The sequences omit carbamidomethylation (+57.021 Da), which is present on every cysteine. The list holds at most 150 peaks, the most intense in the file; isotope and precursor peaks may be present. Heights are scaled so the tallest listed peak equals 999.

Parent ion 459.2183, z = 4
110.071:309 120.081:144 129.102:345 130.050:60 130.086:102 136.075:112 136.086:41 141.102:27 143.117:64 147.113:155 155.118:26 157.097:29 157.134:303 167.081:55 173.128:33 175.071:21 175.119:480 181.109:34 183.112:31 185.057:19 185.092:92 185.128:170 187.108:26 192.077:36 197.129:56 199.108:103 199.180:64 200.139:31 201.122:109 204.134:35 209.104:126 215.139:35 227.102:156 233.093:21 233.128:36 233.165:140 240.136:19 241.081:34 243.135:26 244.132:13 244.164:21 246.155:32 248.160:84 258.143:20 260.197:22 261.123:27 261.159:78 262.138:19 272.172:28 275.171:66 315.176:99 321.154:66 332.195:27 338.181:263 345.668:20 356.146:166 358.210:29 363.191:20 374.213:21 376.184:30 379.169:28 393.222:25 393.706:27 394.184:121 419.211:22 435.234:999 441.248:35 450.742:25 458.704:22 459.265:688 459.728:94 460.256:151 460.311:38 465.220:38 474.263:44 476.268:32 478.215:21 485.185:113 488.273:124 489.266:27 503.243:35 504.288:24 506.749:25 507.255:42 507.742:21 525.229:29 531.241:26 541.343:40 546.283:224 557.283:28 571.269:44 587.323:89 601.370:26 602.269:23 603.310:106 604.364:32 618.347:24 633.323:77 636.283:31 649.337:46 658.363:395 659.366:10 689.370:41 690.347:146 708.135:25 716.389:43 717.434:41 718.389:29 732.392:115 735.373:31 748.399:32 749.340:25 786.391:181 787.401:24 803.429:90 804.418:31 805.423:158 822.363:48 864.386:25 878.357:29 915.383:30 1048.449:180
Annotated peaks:
  110.071 H immonium
  136.075 Y immonium
  157.134 a2
  175.119 y1
  185.128 b2
  321.154 y2-17
  338.181 y2
  356.146 internal-PEE
  393.222 b4
  393.706 b8^2
  394.184 internal-AHNA
  435.234 y3
  485.185 internal-PEEE
  489.266 b5-18
  506.749 b10^2
  507.255 b5
  571.269 b11^2
  649.337 b7
  786.391 b8
  787.401 b8 M+1
  822.363 y6
  1048.449 y8
Ranked matches:
1. ALAHNAAHPEEEEPYR	99%
Mods: none
Elemental formula: C79H116N24O27
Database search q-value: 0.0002
From protein: Endocuticle structural glycoprotein SgAbd-1 (LOC724624, A0A7M7FXX6)
Protein positions: 120-135
Organism: Apis mellifera
Order taken from the database: A1-L2, A3-H4, P9-E10

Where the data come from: Source species: Apis mellifera. Proteolysis: trypsin. Data were collected on Q Exactive.